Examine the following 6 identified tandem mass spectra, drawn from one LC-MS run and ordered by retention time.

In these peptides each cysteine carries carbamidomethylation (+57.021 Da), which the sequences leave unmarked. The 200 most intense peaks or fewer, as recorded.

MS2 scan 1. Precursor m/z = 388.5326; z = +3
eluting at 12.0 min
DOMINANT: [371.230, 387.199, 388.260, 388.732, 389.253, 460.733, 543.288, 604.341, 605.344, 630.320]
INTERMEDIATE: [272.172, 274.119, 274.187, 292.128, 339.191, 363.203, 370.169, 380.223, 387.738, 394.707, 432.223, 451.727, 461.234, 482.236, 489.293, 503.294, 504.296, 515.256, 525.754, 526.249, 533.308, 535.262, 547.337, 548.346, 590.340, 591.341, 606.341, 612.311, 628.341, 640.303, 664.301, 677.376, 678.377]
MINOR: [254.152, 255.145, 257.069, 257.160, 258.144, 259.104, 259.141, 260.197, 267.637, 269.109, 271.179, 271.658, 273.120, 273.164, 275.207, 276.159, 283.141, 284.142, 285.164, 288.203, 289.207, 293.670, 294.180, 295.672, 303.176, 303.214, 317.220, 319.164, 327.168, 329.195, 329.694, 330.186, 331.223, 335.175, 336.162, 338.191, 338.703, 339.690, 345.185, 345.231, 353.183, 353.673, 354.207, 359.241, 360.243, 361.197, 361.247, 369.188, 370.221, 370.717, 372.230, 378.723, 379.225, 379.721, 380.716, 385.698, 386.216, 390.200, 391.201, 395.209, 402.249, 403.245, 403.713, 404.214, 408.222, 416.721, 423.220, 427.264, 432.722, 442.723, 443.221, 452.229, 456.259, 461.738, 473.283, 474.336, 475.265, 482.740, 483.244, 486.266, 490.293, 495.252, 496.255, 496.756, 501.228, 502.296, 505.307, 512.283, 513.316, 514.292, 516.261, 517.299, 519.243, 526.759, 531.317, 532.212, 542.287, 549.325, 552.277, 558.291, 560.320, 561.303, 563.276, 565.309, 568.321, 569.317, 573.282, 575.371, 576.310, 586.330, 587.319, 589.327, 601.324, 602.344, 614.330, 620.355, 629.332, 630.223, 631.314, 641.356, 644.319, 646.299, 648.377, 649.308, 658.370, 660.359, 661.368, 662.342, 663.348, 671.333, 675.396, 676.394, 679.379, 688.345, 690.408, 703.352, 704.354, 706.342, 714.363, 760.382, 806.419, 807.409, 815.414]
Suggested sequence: ELGGESTWKR selected as M+1
Probability correct: 99%
Calculated monoisotopic mass: 1161.5778 Da
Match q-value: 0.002
Observed mass: 1162.576 Da (M+1 peak)
Residues the ladder does not order: K9-R10
Ion assignments: 303.214 y2+; 489.293 y3+; 590.340 y4+; 295.672 y4++; 677.376 y5+; 339.191 y5++; 806.419 y6+; 403.713 y6++; 432.223 y7++; 460.733 y8++; 345.185 y9+++; 330.186 y5-H2O++; 394.707 y6-H2O++; 423.220 y7-H2O++; 451.727 y8-H2O++; 339.690 y5++ isotope; 395.209 y6-H2O++ isotope; 404.214 y6++ isotope; 432.722 y7++ isotope; 452.229 y8-H2O++ isotope; 461.234 y8++ isotope; 461.738 y8++ 2nd isotope; 490.293 y3+ isotope; 591.341 y4+ isotope; 678.377 y5+ isotope; 679.379 y5+ 2nd isotope

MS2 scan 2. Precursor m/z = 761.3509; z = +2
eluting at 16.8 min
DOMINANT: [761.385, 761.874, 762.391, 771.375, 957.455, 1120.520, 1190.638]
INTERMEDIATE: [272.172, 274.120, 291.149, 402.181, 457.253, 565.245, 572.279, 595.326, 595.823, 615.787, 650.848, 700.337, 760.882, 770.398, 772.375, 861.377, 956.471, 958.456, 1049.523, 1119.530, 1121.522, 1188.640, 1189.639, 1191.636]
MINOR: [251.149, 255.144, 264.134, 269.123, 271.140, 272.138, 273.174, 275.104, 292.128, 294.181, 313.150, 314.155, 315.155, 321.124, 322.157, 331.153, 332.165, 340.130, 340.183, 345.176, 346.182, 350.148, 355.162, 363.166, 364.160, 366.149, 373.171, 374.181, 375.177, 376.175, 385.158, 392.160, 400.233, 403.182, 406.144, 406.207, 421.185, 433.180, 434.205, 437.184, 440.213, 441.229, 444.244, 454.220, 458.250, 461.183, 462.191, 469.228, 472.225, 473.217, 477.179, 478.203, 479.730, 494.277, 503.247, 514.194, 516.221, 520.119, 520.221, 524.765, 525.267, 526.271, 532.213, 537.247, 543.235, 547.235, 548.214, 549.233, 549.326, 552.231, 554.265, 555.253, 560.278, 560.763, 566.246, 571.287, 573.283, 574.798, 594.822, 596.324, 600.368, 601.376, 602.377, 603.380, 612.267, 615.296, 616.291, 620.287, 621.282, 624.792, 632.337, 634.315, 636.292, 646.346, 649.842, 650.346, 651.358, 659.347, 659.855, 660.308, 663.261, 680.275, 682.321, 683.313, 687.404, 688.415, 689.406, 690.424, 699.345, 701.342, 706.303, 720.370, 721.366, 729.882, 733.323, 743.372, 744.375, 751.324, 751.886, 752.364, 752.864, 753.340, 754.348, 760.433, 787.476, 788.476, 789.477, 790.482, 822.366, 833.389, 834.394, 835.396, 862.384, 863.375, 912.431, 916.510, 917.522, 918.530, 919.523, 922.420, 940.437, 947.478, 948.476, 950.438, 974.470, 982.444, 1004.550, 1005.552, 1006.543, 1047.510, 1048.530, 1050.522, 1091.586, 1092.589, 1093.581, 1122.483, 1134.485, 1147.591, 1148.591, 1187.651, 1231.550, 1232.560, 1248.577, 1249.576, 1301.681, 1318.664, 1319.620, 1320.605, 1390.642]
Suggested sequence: MAAQYWAQN(deam)GQPR
Probability correct: 99%
Calculated monoisotopic mass: 1520.6830 Da
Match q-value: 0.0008
Observed mass: 1520.687 Da
Residues the ladder does not order: P12-R13
Ion assignments: 272.172 y2+; 400.233 y3+; 457.253 y4+; 572.279 y5+; 700.337 y6+; 771.375 y7+; 957.455 y8+; 1120.520 y9+; 560.763 y9++; 1248.577 y10+; 624.792 y10++; 1319.620 y11+; 660.308 y11++; 1390.642 y12+; 274.120 b3+; 402.181 b4+; 565.245 b5+; 751.324 b6+; 822.366 b7+; 255.144 y2-NH3+; 555.253 y5-NH3+; 683.313 y6-NH3+; 940.437 y8-NH3+; 1231.550 y10-NH3+; 385.158 b4-NH3+; 547.235 b5-H2O+; 548.214 b5-NH3+; 537.247 a5+; 264.134 QY-CO internal; 271.140 AAQ internal; 292.128 QY internal; 322.157 YW-CO internal; 350.148 YW internal; 363.166 AQY internal; 421.185 YWA internal; 434.205 AAQY internal; 273.174 y2+ isotope; 403.182 b4+ isotope; 566.246 b5+ isotope; 573.283 y5+ isotope; 701.342 y6+ isotope; 772.375 y7+ isotope; 958.456 y8+ isotope; 1121.522 y9+ isotope; 1232.560 y10-NH3+ isotope; 1249.576 y10+ isotope

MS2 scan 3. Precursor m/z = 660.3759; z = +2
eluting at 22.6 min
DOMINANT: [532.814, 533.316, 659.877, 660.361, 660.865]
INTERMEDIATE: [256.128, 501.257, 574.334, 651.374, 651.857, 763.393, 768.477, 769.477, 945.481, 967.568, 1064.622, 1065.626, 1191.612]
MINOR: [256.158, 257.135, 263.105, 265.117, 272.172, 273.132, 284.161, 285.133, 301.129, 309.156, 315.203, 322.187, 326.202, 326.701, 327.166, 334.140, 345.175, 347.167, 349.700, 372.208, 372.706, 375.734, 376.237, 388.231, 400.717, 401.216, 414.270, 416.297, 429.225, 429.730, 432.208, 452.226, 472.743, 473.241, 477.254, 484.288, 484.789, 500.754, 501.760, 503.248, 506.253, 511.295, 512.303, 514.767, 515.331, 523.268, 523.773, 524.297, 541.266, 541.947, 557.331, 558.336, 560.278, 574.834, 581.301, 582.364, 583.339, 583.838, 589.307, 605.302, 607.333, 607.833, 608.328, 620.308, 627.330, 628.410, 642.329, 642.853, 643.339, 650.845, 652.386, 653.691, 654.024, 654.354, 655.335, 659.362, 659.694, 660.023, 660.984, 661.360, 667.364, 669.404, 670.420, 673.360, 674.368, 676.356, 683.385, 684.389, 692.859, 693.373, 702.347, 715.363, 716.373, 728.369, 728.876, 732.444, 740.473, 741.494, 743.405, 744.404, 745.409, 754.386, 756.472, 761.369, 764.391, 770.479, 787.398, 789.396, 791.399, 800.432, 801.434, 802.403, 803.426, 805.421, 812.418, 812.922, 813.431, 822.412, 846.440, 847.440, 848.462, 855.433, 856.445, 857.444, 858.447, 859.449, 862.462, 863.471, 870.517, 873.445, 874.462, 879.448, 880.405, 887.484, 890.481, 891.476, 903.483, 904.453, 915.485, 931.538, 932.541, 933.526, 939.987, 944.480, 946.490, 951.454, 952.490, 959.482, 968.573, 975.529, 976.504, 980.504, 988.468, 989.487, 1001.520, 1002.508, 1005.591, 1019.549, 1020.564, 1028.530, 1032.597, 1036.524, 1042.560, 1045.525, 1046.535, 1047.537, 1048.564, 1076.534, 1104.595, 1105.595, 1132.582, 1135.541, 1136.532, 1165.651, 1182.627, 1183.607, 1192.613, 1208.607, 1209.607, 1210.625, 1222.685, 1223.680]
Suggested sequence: PGTPPNQLGGLIR
Probability correct: 99%
Calculated monoisotopic mass: 1318.7357 Da
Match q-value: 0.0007
Observed mass: 1318.737 Da
Residues the ladder does not order: G9-R13
Ion assignments: 515.331 y5+; 628.410 y6+; 756.472 y7+; 870.517 y8+; 967.568 y9+; 484.288 y9++; 1064.622 y10+; 532.814 y10++; 583.339 y11++; 1222.685 y12+; 256.128 b3+; 805.421 b8+; 524.297 y10-NH3++; 574.334 y11-H2O++; 651.374 parent-H2O++; 651.857 parent-NH3++; 309.156 PPN internal; 484.789 y9++ isotope; 533.316 y10++ isotope; 574.834 y11-H2O++ isotope; 583.838 y11++ isotope; 968.573 y9+ isotope; 1065.626 y10+ isotope; 1223.680 y12+ isotope

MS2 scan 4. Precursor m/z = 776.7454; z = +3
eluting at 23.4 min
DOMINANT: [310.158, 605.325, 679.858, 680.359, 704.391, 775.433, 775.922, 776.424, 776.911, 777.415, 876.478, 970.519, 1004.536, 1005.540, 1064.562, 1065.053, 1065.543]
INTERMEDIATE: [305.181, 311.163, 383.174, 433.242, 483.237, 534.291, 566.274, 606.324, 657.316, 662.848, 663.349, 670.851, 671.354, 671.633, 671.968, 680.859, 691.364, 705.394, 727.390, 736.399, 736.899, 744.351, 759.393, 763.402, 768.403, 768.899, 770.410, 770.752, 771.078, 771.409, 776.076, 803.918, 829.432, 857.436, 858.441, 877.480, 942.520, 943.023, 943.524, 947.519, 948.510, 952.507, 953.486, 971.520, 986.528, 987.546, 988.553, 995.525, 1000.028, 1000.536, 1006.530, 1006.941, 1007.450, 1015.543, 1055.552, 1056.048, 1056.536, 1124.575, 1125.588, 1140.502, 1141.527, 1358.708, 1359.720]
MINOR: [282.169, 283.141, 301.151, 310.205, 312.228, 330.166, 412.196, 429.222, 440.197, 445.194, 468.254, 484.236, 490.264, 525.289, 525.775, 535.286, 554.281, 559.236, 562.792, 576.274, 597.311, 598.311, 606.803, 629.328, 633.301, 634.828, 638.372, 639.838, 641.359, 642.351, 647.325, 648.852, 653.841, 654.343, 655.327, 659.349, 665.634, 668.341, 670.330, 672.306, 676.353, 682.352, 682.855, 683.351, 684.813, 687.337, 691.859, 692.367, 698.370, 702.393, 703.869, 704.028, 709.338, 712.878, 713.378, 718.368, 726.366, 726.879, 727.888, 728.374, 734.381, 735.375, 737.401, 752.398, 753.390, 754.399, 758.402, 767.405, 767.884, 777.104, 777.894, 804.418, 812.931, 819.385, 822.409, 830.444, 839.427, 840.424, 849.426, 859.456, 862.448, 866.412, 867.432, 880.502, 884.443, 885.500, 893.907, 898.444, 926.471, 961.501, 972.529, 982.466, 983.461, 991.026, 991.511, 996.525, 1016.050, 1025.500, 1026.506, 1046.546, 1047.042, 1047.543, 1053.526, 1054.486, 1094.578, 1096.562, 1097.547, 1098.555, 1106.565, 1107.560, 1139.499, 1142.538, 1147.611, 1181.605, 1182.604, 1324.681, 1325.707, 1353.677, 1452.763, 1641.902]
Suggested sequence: TVEDNKGLIK(bio)GATAVATQSAK
Probability correct: 90%
Calculated monoisotopic mass: 2327.2155 Da
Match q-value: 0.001
Observed mass: 2327.214 Da
Residues the ladder does not order: T1-V2, T13-A14, S19-K21
Ion assignments: 305.181 y3+; 433.242 y4+; 534.291 y5+; 605.325 y6+; 704.391 y7+; 876.478 y9+; 947.519 y10+; 1004.536 y11+; 1358.708 y12+; 679.858 y12++; 736.399 y13++; 1641.902 y15+; 885.500 y16++; 942.520 y17++; 1000.028 y18++; 1064.562 y19++; 330.166 b3+; 445.194 b4+; 559.236 b5+; 687.337 b6+; 744.351 b7+; 857.436 b8+; 429.222 b8++; 970.519 b9+; 1324.681 b10+; 662.848 b10++; 691.364 b11++; 1452.763 b12+; 726.879 b12++; 812.931 b14++; 862.448 b15++; 758.402 y8-NH3+; 859.456 y9-NH3+; 986.528 y11-H2O+; 670.851 y12-H2O++; 727.390 y13-H2O++; 991.026 y18-H2O++; 991.511 y18-NH3++; 1055.552 y19-H2O++; 839.427 b8-H2O+; 952.507 b9-H2O+; 953.486 b9-NH3+; 653.841 b10-H2O++; 654.343 b10-NH3++; 682.352 b11-H2O++; 718.368 b12-NH3++; 768.403 b13-H2O++; 803.918 b14-H2O++; 283.141 ATQ-H2O internal; 301.151 ATQ internal; 483.237 K(bio)GA internal; 638.372 GLIK(bio) internal; 484.236 K(bio)GA internal isotope; 606.324 y6+ isotope; 663.349 b10++ isotope; 671.354 y12-H2O++ isotope; 680.359 y12++ isotope; 680.859 y12++ 2nd isotope; 682.855 b11-H2O++ isotope; 683.351 b11-H2O++ 2nd isotope; 691.859 b11++ isotope; 692.367 b11++ 2nd isotope; 705.394 y7+ isotope; 727.888 y13-H2O++ isotope; 736.899 y13++ isotope; 737.401 y13++ 2nd isotope; 768.899 b13-H2O++ isotope; 804.418 b14-H2O++ isotope; 858.441 b8+ isotope; 877.480 y9+ isotope; 943.023 y17++ isotope; 943.524 y17++ 2nd isotope; 971.520 b9+ isotope; 972.529 b9+ 2nd isotope; 1000.536 y18++ isotope; 1005.540 y11+ isotope; 1056.048 y19-H2O++ isotope; 1359.720 y12+ isotope

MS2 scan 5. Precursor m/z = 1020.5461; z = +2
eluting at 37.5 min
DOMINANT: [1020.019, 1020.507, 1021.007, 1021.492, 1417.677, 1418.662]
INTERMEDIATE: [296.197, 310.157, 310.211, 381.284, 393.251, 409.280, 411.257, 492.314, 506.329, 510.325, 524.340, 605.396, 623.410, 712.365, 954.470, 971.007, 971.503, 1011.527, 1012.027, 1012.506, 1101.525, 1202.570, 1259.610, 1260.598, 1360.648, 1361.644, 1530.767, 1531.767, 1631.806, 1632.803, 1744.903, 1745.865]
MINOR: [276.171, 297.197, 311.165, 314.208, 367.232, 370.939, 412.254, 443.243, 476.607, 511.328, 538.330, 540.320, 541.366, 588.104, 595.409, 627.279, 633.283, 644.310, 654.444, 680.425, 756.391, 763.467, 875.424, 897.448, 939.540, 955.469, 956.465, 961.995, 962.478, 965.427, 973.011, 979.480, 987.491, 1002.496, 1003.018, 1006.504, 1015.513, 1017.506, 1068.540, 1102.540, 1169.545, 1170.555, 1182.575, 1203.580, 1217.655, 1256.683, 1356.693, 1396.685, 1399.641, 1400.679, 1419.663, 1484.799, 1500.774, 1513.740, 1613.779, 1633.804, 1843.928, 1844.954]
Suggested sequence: VPVLTLGTGTFGGQGDFFKV
Probability correct: 99%
Calculated monoisotopic mass: 2039.0728 Da
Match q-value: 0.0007
Observed mass: 2039.078 Da
Residues the ladder does not order: G13-Q14, G15-D16, F18-K19
Ion assignments: 393.251 y3+; 540.320 y4+; 712.365 y6+; 897.448 y8+; 954.470 y9+; 1101.525 y10+; 1202.570 y11+; 1259.610 y12+; 1360.648 y13+; 1417.677 y14+; 1530.767 y15+; 1631.806 y16+; 1744.903 y17+; 1843.928 y18+; 971.007 y19++; 296.197 b3+; 409.280 b4+; 510.325 b5+; 623.410 b6+; 680.425 b7+; 939.540 b10+; 1500.774 b16+; 961.995 b19++; 1399.641 y14-H2O+; 1513.740 y15-NH3+; 1613.779 y16-H2O+; 962.478 y19-NH3++; 492.314 b5-H2O+; 605.396 b6-H2O+; 763.467 b8-H2O+; 381.284 a4+; 1011.527 parent-H2O++; 276.171 FK internal; 310.211 PVL internal; 314.208 VLT internal; 411.257 PVLT internal; 524.340 PVLTL internal; 511.328 b5+ isotope; 955.469 y9+ isotope; 956.465 y9+ 2nd isotope; 971.503 y19++ isotope; 1012.027 parent-H2O++ isotope; 1203.580 y11+ isotope; 1361.644 y13+ isotope; 1531.767 y15+ isotope; 1632.803 y16+ isotope; 1633.804 y16+ 2nd isotope

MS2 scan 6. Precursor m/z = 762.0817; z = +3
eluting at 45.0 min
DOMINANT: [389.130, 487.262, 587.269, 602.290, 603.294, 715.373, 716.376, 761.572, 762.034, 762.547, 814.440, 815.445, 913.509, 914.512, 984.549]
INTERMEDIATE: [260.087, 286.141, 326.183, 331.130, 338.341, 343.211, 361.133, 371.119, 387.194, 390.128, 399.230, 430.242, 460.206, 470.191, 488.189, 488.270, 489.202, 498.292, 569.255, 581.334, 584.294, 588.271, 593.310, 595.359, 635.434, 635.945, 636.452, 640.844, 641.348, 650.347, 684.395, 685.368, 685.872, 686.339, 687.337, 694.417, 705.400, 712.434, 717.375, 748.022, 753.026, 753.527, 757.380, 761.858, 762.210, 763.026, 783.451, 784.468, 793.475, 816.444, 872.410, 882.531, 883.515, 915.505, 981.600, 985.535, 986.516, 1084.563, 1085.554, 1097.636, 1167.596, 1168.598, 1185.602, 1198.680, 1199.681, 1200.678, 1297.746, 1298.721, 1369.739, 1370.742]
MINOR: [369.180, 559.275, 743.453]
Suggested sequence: SDGEVVVADLVTLAVVLDGSPAR selected as M+2
Probability correct: 99%
Calculated monoisotopic mass: 2281.2165 Da
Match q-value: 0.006
Observed mass: 2283.223 Da (M+2 peak)
Residues the ladder does not order: S1-G3, P21-R23
Ion assignments: 343.211 y3+; 430.242 y4+; 487.262 y5+; 602.290 y6+; 715.373 y7+; 814.440 y8+; 913.509 y9+; 984.549 y10+; 1097.636 y11+; 1198.680 y12+; 1297.746 y13+; 260.087 b3+; 389.130 b4+; 587.269 b6+; 686.339 b7+; 757.380 b8+; 872.410 b9+; 1084.563 b11+; 1185.602 b12+; 1369.739 b14+; 326.183 y3-NH3+; 371.119 b4-H2O+; 470.191 b5-H2O+; 569.255 b6-H2O+; 1167.596 b12-H2O+; 361.133 a4+; 559.275 a6+; 286.141 GEV internal; 488.270 y5+ isotope; 588.271 b6+ isotope; 603.294 y6+ isotope; 687.337 b7+ isotope; 716.376 y7+ isotope; 717.375 y7+ 2nd isotope; 815.445 y8+ isotope; 816.444 y8+ 2nd isotope; 914.512 y9+ isotope; 1168.598 b12-H2O+ isotope; 1199.681 y12+ isotope; 1200.678 y12+ 2nd isotope; 1370.742 b14+ isotope

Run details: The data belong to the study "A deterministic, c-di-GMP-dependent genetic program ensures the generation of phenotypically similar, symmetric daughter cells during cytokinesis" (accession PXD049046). Sample species: Myxococcus xanthus. Cells with biotin 100 µM and cephalexin 35 µg/ml for 4 h; RIPA lysis, streptavidin bead enrichment, on-bead trypsin digest, C18 desalting; nanoLC C18 40 min gradient, Orbitrap Exploris 480, data-dependent acquisition. Sample details: material: cells; treatment: biotin 100 µM and cephalexin 35 µg/ml; time: 4 h; medium: 1% CTT liquid medium; extract: streptavidin enrichment of biotinylated proteins, on-bead tryptic digest. Digestion was done with trypsin. How were the spectra acquired? On Orbitrap Exploris 480, using HCD.